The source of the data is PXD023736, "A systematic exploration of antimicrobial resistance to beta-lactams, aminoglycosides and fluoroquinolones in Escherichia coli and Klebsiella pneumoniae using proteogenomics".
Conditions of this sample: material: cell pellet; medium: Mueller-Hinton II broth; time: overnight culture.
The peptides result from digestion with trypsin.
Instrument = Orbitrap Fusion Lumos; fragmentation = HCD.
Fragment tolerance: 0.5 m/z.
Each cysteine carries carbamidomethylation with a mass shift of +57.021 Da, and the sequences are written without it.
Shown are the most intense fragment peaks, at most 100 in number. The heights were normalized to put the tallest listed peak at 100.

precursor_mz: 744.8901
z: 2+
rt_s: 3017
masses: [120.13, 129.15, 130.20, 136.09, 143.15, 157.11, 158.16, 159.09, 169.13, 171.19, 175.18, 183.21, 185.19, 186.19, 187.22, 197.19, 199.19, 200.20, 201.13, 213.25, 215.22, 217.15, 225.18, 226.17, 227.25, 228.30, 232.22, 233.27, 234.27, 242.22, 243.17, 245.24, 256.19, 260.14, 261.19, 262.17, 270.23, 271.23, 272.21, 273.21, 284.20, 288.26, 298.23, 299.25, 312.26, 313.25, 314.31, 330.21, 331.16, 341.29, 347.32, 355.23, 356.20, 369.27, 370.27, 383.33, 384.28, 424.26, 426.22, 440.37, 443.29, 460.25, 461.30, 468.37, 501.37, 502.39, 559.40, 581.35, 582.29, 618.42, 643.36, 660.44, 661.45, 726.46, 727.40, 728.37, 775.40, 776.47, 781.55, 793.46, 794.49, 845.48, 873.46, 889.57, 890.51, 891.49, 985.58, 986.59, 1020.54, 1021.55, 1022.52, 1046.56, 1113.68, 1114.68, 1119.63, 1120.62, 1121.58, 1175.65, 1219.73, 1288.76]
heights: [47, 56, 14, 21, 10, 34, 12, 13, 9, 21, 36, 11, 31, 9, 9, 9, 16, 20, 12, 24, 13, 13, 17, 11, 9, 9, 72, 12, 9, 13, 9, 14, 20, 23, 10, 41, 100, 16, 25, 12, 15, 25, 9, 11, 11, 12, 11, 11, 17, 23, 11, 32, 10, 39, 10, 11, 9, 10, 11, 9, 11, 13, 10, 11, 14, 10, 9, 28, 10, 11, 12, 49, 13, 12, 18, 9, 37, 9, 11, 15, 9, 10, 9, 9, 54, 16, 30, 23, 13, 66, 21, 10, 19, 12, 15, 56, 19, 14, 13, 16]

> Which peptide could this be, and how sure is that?
1. ATVPVITHWDHGR (95%)

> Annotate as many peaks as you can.
| m/z | ion |
|---|---|
| 175.18 | y1 |
| 232.22 | y2 |
| 1021.55 | y8 |
| 1120.62 | y9 |
| 272.21 | b3 |
| 468.37 | b5 |
| 581.35 | b6 |
| 157.11 | y1-H2O |
| 341.29 | a4 |
| 440.37 | a5 |
| 369.27 | y3 or b4 |
| 159.09 | imm W |
| 582.29 | b6+i |
| 1022.52 | y8+i |
| 1121.58 | y9+i |

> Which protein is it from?
Uncharacterized protein YdjI (ydjI, P77704), residues 72 to 84.

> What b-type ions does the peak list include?
b3, b5 and b6.

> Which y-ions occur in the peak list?
y1, y2, y8 and y9.